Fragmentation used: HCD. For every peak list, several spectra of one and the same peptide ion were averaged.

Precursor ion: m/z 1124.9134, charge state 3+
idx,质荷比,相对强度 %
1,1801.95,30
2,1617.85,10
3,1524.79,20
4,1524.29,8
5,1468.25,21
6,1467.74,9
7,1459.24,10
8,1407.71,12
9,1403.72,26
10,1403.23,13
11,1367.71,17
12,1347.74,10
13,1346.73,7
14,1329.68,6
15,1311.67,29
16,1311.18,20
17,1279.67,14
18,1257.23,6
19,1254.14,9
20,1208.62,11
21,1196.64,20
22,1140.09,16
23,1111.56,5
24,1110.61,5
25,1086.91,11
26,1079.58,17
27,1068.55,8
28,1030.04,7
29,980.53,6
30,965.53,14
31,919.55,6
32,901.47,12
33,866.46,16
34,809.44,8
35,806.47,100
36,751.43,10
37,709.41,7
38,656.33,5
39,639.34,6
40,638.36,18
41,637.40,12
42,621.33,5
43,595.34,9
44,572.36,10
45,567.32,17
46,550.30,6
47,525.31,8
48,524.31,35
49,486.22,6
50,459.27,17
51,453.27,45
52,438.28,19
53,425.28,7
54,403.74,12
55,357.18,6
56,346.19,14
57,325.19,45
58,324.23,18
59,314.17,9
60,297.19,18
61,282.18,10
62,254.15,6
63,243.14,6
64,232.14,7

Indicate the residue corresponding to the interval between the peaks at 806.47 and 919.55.
Subtraction gives 113.08, which matches the residue mass of leucine or isoleucine (L/I) (113.08).

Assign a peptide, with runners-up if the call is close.
APILE(co2)ALNDLGYEKPSPIQAEC(cam)IPHLLNGR (confident)

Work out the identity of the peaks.
y2 232.14, b3 282.18, int PIL 324.23, y3 346.19, y7 2+ 403.74, y4 459.27, b5-H2O 550.30, y5 572.36, b6-H2O 621.33, b6 639.34, y6 709.41, y7 806.47, y14 2+ 809.44, b8 866.46, y16 2+ 901.47, y8 919.55, y17 2+ 965.53, y18 2+ 1030.04, y9 1079.58, y19 2+ 1111.56, y20 2+ 1140.09, y21 2+ 1196.64, y10 1208.62, y22 2+ 1254.14, y11 1279.67, y23 2+ 1311.18, y23 2+ isotope 1311.67, y24 2+ 1367.71, y25 2+ 1403.23, y25 2+ isotope 1403.72, y12 1407.71, y14 1617.85, y16 1801.95